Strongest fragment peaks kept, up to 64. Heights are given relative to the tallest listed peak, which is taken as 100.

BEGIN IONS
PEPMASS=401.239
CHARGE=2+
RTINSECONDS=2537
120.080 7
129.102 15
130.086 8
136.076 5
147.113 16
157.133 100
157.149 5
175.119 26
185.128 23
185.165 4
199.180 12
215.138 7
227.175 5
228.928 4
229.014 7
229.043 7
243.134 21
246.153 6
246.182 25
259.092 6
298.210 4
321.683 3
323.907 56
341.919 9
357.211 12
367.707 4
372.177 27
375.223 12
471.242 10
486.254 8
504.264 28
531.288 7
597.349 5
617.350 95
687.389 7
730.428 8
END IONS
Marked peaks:
147.113	y1
246.182	y2
375.223	y3
504.264	y4
617.350	y5
730.428	y6
185.128	b2
298.210	b3
129.102	y1-H2O
130.086	y1-NH3
357.211	y3-H2O
486.254	y4-H2O
157.133	a2
199.180	internal LL-CO
215.138	internal LE-CO
227.175	internal LL
243.134	internal LE
259.092	internal EE
372.177	internal LEE
471.242	internal LEEV
Candidate peptides:
1. ALLEEVK, 0.99
Modifications: none
Explained intensity: 73%
Bonds covered: 6 of 6
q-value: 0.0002
Species: Homo sapiens
Neutral mass: 800.463 Da
Order not fixed by the main ion series: none

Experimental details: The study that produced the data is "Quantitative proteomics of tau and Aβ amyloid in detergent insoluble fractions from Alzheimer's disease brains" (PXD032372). Organism(s): Homo sapiens. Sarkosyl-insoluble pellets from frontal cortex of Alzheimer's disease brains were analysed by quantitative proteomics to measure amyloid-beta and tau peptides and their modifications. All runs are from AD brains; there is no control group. Digestion protease: trypsin. Note that the data were acquired on Orbitrap Eclipse with HCD fragmentation.